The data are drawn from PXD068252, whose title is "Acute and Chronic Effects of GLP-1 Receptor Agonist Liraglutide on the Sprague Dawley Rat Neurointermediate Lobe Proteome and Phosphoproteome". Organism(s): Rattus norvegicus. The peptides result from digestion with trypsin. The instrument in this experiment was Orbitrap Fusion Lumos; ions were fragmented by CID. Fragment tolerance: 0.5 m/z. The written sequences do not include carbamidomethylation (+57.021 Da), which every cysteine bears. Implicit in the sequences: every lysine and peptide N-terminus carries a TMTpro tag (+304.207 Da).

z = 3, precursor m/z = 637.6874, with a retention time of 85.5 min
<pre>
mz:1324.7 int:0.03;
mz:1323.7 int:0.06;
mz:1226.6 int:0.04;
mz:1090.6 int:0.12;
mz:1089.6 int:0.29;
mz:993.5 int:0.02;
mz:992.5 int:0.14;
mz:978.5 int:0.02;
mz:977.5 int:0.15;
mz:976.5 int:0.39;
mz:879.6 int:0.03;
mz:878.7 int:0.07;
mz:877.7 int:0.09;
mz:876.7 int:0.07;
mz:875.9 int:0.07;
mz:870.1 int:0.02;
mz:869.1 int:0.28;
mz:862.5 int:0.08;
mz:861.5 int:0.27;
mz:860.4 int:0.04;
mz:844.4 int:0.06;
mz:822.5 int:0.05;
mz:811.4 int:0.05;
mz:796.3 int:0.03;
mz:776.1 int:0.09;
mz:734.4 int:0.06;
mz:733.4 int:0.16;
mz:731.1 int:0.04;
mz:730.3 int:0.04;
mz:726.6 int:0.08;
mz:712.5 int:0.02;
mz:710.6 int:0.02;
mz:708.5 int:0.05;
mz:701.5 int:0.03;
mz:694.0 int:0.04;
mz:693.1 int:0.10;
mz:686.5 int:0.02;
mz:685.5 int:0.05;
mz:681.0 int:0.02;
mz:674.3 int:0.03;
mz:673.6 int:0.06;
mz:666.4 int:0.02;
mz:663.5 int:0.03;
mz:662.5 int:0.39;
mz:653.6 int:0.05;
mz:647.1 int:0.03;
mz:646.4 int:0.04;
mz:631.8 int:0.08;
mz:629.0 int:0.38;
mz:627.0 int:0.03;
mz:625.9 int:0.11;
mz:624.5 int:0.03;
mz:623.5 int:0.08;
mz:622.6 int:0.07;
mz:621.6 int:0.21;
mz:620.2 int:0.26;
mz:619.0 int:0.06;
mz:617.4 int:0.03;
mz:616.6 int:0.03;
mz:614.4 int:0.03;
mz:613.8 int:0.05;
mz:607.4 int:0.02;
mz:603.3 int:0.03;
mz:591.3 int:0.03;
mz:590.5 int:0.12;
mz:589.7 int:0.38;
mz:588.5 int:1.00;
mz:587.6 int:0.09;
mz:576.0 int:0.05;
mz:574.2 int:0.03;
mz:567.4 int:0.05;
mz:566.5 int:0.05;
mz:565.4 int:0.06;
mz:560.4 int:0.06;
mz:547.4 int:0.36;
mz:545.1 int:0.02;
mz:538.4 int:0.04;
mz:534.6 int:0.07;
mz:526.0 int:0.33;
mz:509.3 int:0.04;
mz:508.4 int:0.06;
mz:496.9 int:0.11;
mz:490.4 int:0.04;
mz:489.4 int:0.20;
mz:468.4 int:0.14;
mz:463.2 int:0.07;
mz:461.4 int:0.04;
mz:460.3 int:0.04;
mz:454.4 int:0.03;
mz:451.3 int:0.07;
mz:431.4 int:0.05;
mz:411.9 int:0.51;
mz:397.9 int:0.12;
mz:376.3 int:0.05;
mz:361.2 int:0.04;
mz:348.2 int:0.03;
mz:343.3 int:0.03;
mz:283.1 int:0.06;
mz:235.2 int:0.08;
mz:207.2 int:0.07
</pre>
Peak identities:
361.2: y3 +ADR
460.3: y4 +V
620.2: y5 +C
733.4: y6 +L
861.5: y7 +Q
431.4: y7^2+
976.5: y8 +D
1089.6: y9 +L
1226.6: y10 +H
613.8: y10^2+
1323.7: y11 +P
662.5: y11^2+
376.3: b1 +A
489.4: b2 +L
588.5: b3 +V
685.5: b4 +P
822.5: b5 +H
411.9: b5^2+
468.4: b6^2+ +L
526.0: b7^2+ +D
646.4: b9^2+ +QL
726.6: b10^2+ +C
776.1: b11^2+ +V
869.1: b13^2+ +AD
603.3: y5-17
348.2: a1
461.4: a2
490.4: b2 iso1
589.7: b3 iso1
686.5: b4 iso1
734.4: y6 iso1
862.5: y7 iso1
977.5: y8 iso1
1090.6: y9 iso1
1324.7: y11 iso1
Interpretation: ALVPHLDQLCVADR - secure, 99%
Formula: C77[13C]7H140N22[15N]2O24S
Calculated mass: 1910.0369 Da
Mass error: +1.8 ppm
Explained intensity: 58%
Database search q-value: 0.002
Protein match: Peptidylglycine alpha-amidating monooxygenase (Pam, P14925)
Protein positions: 693-706